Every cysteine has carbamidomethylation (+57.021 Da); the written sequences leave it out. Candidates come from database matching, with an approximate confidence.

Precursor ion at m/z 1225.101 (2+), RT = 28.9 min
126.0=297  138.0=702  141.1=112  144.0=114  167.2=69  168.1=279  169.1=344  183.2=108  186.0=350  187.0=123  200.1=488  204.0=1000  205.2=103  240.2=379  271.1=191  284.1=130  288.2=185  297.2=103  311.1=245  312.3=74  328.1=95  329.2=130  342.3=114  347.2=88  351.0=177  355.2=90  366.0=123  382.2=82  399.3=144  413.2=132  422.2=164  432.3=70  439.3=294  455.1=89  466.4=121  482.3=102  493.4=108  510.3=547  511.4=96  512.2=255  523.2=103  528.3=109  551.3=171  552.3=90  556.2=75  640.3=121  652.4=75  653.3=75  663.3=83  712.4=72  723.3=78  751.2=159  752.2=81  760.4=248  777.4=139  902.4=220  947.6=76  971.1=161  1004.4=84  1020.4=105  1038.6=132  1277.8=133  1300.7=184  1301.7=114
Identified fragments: 183.2 [b(2)-NH3]; 200.1 [b(2)]; 271.1 [b(3)]; 329.2 [y(3)-H2O]; 347.2 [y(3)]; 422.2 [b(5)-NH3]; 439.3 [b(5)]; 482.3 [a(6)]; 510.3 [b(6)]; 511.4 [b(6) 13C]; 663.3 [y(6)]; 902.4 [y(9)]; 1004.4 [b(11)-NH3]; 1300.7 [y(13) or b(14)-NH3]
Possible identities:
#1 AQAPAAPADEVKPAETPAANSDQTV | high, 90%
Theoretical neutral mass: 2448.1769 Da; Share of listed intensity explained: 25%; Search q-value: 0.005; Observed mass: 2448.187 Da; Termini: one end was not made by the enzyme; Order taken from the database: A1-Q2, P4-A5, P7-T16, P17-A19, N20-D22, Q23-V25

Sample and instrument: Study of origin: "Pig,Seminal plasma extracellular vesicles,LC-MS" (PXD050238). The sample analysed here came from Sus scrofa domesticus. Experimental condition: strain: Yorkshire; material: seminal plasma extracellular vesicles; extract: ultracentrifugation-isolated vesicles, urea lysis, FASP trypsin digest. Proteolysis was carried out with trypsin. The measurements used Orbitrap Fusion as the mass spectrometer and HCD for fragmentation. MS2 resolution: low (0.5 m/z tolerance).